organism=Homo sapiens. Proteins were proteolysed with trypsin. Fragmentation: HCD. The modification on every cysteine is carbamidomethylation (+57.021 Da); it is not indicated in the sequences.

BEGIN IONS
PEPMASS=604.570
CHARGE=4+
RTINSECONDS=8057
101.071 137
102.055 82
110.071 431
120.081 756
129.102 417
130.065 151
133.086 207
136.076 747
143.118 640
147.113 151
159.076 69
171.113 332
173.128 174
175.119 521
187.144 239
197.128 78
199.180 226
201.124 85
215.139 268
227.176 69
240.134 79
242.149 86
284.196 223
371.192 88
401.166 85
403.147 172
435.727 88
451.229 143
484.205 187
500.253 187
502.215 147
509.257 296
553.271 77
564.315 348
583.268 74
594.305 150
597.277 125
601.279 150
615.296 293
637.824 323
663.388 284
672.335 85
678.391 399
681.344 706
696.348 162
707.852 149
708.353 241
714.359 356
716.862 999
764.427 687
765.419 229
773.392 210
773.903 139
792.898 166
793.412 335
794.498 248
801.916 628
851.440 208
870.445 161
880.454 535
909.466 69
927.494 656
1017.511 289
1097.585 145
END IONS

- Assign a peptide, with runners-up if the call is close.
  ITEGDVVVGIASSGLHSN[Deamidated]GFSLVR [near certain, 99%]

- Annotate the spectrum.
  [(102.055, "E immonium"), (110.071, "H immonium"), (120.081, "F immonium"), (143.118, "int. GI-CO"), (159.076, "int. AS"), (171.113, "int. GI"), (173.128, "int. SL-CO"), (175.119, "y1+"), (187.144, "a2+"), (197.128, "b2-H2O+"), (201.124, "int. SL"), (215.139, "b2+"), (242.149, "int. GIA"), (371.192, "int. GDVV"), (401.166, "int. EGDV"), (403.147, "int. TEGD"), (500.253, "y9-H2O++"), (509.257, "y9++"), (594.305, "y11++"), (597.277, "b6-H2O+"), (615.296, "b6+"), (637.824, "y12++"), (672.335, "y13-H2O++"), (678.391, "y6+"), (681.344, "y13++"), (696.348, "b7-H2O+"), (707.852, "y14-H2O++"), (708.353, "y14-NH3++"), (714.359, "b7+"), (716.862, "y14++"), (773.392, "y15++"), (792.898, "y16-H2O++"), (793.412, "y7+"), (801.916, "y16++"), (851.440, "y17++"), (870.445, "b9+"), (880.454, "y8+"), (1017.511, "y9+")]

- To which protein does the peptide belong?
  Trifunctional purine biosynthetic protein adenosine-3 (GART, P22102), residues 605 to 628.

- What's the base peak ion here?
  For m/z 716.862, the assignment is y14++: the last 14 residues (ASSGLHSNGFSLVR), charge 2+.